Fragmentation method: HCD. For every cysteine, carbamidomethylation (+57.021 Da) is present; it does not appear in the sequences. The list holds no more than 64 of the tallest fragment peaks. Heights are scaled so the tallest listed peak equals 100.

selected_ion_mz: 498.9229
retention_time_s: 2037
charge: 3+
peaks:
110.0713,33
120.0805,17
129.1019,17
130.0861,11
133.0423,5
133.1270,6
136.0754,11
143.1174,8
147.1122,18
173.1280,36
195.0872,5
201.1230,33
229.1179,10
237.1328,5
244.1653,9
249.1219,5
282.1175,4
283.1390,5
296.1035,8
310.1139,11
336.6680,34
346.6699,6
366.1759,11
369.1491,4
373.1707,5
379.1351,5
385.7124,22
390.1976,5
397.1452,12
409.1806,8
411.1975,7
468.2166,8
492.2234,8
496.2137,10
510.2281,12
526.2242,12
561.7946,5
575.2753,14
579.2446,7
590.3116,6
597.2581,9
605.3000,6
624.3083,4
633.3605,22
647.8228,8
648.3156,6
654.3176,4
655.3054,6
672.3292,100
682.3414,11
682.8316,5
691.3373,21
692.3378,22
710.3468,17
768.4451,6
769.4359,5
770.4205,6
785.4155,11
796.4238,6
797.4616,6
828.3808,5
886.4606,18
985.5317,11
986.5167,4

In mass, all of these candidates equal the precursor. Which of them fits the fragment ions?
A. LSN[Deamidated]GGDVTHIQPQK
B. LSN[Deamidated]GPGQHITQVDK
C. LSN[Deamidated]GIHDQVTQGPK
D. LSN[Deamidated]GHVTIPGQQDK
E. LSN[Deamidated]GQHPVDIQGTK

LSN[Deamidated]GHVTIPGQQDK, candidate D. b and y ion matches: 7 for A, 8 for B, 8 for C, 16 for D and 8 for E.

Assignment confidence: confident
Annotated peaks: imm H 110.0713, y1-H2O 129.1019, y1-NH3 130.0861, y1 147.1122, a2 173.1280, GH internal 195.0872, b2 201.1230, HV internal 237.1328, PGQ internal 283.1390, N[Deamidated]GH internal 310.1139, y6 2+ 336.6680, b7-H2O 2+ 346.6699, b4 373.1707, y3 390.1976, SN[Deamidated]GH internal 397.1452, N[Deamidated]GHV internal 409.1806, PGQQ internal 411.1975, b5-H2O 492.2234, b5 510.2281, PGQQD internal 526.2242, y10 2+ 561.7946, y5 575.2753, y11 2+ 590.3116, y12 2+ 647.8228, y6-H2O 654.3176, y6-NH3 655.3054, y6 672.3292, y13-NH3 2+ 682.8316, y13 2+ 691.3373, b7-H2O 692.3378, b7 710.3468, y7 785.4155, y8 886.4606, y9 985.5317